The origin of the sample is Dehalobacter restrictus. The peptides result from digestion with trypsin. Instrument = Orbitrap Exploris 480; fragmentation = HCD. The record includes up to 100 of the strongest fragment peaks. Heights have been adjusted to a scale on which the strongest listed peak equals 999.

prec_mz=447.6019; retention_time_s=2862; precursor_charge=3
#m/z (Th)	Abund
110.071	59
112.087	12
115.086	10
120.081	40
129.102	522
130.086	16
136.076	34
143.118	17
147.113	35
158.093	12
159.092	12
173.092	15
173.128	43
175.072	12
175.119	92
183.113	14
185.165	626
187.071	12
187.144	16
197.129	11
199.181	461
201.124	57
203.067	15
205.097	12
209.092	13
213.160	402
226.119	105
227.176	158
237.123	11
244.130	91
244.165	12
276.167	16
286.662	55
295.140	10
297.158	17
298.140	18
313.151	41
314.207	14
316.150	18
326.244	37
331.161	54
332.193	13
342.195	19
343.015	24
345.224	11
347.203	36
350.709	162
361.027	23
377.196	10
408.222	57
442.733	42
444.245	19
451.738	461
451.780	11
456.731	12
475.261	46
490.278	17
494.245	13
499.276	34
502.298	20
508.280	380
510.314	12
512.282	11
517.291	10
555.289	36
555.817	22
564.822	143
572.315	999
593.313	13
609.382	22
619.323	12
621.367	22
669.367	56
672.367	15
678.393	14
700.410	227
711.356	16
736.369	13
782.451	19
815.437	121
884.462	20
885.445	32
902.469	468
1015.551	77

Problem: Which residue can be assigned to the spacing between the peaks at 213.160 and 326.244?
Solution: The gap is 113.084, which matches leucine or isoleucine (L/I), residue mass 113.084.

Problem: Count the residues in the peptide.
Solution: 12 residues.

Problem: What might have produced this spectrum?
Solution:
* VLIISDKPQATR: 99%

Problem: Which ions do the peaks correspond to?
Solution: 112.087 (immonium R-NH3); 158.093 (y_1-NH3+); 173.092 (AT internal); 173.128 (IS-CO internal); 175.072 (SD-CO internal); 175.119 (y_1+); 183.113 (IS-H2O internal); 185.165 (a_2+); 199.181 (LI-CO internal); 201.124 (IS internal); 203.067 (SD internal); 213.160 (b_2+); 226.119 (PQ internal); 227.176 (LI internal); 244.130 (DK internal); 276.167 (y_2+); 286.662 (y_5++); 297.158 (PQA internal); 298.140 (ISD-H2O internal); 313.151 (SDK-H2O internal); 314.207 (IIS internal); 316.150 (ISD internal); 326.244 (b_3+); 331.161 (SDK internal); 342.195 (y_6-NH3++); 347.203 (y_3+); 350.709 (y_6++); 408.222 (y_7++); 442.733 (y_8-H2O++); 444.245 (ISDK internal); 451.738 (y_8++); 475.261 (y_4+); 499.276 (y_9-H2O++); 508.280 (y_9++); 555.289 (y_5-NH3+); 555.817 (y_10-H2O++); 564.822 (y_10++); 572.315 (y_5+); 621.367 (y_11++); 700.410 (y_6+); 815.437 (y_7+); 884.462 (y_8-H2O+); 885.445 (y_8-NH3+); 902.469 (y_8+); 1015.551 (y_9+)

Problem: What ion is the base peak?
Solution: At m/z 572.315 the ion is y_5+, which denotes the last 5 residues (PQATR), charge 1+.

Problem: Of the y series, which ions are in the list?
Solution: y1, y2, y3, y4, y5, y6, y7, y8, y9, y10 and y11.

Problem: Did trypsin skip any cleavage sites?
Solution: Missed sites: 0.

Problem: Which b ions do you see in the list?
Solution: b2 and b3.